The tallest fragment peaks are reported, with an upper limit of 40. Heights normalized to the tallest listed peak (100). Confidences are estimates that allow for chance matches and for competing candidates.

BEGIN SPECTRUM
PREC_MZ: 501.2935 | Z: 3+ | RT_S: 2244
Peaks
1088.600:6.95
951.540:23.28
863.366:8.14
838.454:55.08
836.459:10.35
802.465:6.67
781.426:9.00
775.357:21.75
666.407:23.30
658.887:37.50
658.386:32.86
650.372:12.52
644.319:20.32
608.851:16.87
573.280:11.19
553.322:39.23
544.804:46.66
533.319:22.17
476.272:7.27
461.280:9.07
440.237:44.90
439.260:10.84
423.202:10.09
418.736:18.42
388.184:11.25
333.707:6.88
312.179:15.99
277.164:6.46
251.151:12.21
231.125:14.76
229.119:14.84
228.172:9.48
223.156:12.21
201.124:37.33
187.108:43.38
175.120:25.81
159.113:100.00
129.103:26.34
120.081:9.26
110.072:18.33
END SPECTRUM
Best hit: SVVKHIGDLLQHR, probability 0.99
Mods: none; Formula: C66H112N22O18; Monoisotopic mass: 1500.8525 Da; Matched intensity: 83%; Backbone bonds with an ion: 11 of 12; Protein's organism: Homo sapiens; Stretches of unproven order: S1-V2
Peaks accounted for:
175.12 → y1
312.18 → y2
440.24 → y3
553.32 → y4
277.16 → y4 2+
666.41 → y5
333.71 → y5 2+
781.43 → y6
838.45 → y7
951.54 → y8
476.27 → y8 2+
1088.60 → y9
544.80 → y9 2+
608.85 → y10 2+
658.39 → y11 2+
439.26 → y11 3+
187.11 → b2
836.46 → b8
418.74 → b8 2+
533.32 → b5-H2O
159.11 → a2
201.12 → int. DL-CO
223.16 → int. HI-CO
228.17 → int. VK
229.12 → int. DL
251.15 → int. HI
423.20 → int. HIGD
110.07 → immonium H
658.89 → y11 2+ 13C

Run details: organism=Homo sapiens. Protease used: trypsin. Fragmentation mode: HCD.